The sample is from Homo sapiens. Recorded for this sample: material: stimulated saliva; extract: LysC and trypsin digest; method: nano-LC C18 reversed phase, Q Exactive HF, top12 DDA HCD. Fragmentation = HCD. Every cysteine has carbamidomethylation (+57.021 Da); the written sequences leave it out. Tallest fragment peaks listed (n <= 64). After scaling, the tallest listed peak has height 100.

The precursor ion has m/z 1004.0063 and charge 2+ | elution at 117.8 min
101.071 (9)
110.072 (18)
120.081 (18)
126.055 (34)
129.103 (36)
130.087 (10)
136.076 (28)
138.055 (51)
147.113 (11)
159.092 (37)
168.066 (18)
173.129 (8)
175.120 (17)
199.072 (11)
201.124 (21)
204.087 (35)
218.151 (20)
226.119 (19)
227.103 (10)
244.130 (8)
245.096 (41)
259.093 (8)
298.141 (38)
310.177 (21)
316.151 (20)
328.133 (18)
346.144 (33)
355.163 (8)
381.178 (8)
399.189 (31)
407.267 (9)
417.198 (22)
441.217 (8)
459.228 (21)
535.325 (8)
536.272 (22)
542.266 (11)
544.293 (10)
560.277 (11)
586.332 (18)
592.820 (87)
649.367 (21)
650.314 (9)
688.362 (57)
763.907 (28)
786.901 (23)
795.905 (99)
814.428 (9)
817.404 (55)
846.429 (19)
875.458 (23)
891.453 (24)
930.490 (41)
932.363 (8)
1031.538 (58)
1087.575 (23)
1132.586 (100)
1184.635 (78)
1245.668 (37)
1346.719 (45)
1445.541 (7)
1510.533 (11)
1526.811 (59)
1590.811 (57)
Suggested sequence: ESVTPM[+15.9949]TLTTLEGGNLEAK (prob. 0.99)
Molecular formula: C84H143N21O33S
Calculated monoisotopic mass: 2005.9878 Da
Share of listed intensity explained: 58%
Bonds covered: 11 of 18
Protein: Lipocalin-1 (LCN1, P31025)
Protein positions: 52-70
Neutral mass: 2005.998 Da
Stretches of unproven order: E1-V3, P5-M6, G13-E17
Explained peaks: 147.113 y1, 218.151 y2, 688.362 y7, 817.404 y8, 930.490 y9, 1031.538 y10, 1132.586 y11, 1245.668 y12, 1346.719 y13, 1590.811 y15, 795.905 y15++, 846.429 y16++, 316.151 b3, 417.198 b4, 129.103 y1-H2O, 130.087 y1-NH3, 201.124 y2-NH3, 1526.811 y15-CH4SO, 763.907 y15-CH4SO++, 786.901 y15-H2O++, 814.428 y16-CH4SO++, 199.072 b2-H2O, 298.141 b3-H2O, 399.189 b4-H2O, 245.096 PM[+15.9949] internal, 328.133 TPM[+15.9949]-H2O internal, 346.144 TPM[+15.9949] internal, 459.228 PM[+15.9949]TL internal, 560.277 PM[+15.9949]TLT internal